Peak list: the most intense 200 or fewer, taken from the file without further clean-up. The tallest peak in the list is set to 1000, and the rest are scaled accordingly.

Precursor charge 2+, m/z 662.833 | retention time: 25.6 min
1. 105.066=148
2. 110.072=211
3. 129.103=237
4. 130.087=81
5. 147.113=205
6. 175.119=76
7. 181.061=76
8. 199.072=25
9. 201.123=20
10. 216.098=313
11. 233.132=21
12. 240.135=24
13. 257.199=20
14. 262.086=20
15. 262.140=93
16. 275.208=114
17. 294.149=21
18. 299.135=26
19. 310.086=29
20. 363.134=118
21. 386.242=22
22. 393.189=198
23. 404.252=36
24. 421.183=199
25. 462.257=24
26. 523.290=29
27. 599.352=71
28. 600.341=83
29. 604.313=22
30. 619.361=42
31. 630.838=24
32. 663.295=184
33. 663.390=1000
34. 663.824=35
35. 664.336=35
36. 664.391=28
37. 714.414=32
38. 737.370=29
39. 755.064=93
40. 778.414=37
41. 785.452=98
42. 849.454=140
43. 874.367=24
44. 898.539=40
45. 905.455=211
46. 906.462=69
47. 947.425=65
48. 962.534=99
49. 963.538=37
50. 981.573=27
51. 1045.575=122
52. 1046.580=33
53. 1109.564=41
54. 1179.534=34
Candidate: SQM[+15.9949]LAM[+15.9949]NIEKK
Assignment confidence: near certain
Formula: C54H97N15O19S2
Theoretical neutral mass: 1323.6527 Da
Bonds covered: 7 of 10
Assigned peaks: y1 (147.113) | y2 (275.208) | y3 (404.252) | y6 (778.414) | y7 (849.454) | y8 (962.534) | y9 (1109.564) | b2 (216.098) | b3 (363.134) | y1-H2O (129.103) | y1-NH3 (130.087) | y2-H2O (257.199) | y3-H2O (386.242) | y6-CH4SO (714.414) | y7-CH4SO (785.452) | y8-CH4SO (898.539) | y9-CH4SO (1045.575) | b2-NH3 (199.072) | b3-CH4SO (299.135) | precursor-CH4SO 2+ (630.838) | y8 13C (963.538) | y9-CH4SO 13C (1046.580)

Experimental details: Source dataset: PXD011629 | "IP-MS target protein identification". The sample: material: SDS-PAGE gel band of immunoprecipitate; treatment: immunoprecipitation with monoclonal antibody; extract: antibody pull-down, in-gel digest. Protease used: trypsin. Fragmentation: HCD.